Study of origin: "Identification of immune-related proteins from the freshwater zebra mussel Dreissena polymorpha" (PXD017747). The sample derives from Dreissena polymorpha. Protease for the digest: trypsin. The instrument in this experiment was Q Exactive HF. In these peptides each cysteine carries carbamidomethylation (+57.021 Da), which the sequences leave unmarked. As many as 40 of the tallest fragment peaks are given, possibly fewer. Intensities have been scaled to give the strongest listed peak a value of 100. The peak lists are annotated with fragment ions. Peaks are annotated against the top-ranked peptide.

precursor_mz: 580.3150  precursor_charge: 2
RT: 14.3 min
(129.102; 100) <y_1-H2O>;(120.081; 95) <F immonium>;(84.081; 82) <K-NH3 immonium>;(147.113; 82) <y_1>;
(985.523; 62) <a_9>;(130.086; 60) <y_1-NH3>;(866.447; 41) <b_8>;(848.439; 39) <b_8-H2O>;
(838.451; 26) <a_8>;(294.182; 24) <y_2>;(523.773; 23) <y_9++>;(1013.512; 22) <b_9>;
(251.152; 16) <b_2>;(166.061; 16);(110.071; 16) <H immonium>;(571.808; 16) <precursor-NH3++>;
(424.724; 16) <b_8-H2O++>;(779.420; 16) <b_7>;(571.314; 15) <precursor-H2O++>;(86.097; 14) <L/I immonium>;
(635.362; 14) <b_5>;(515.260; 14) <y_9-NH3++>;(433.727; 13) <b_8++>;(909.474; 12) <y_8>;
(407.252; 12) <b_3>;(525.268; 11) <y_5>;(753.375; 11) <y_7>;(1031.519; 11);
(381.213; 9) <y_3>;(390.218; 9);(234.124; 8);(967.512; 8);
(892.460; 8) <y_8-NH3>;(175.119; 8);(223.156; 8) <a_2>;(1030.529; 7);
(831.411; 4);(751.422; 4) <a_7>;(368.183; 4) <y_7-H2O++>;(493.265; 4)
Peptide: IHRVESGSFK
Assignment confidence: 99%
Mass error: +0.8 ppm; Explained intensity: 92%; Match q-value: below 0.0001; Protein: Transgelin (DPMN_103316, A0A9D4H5V8); Taxon: Dreissena polymorpha; Order not fixed by the main ion series: V4-E5, S6-G7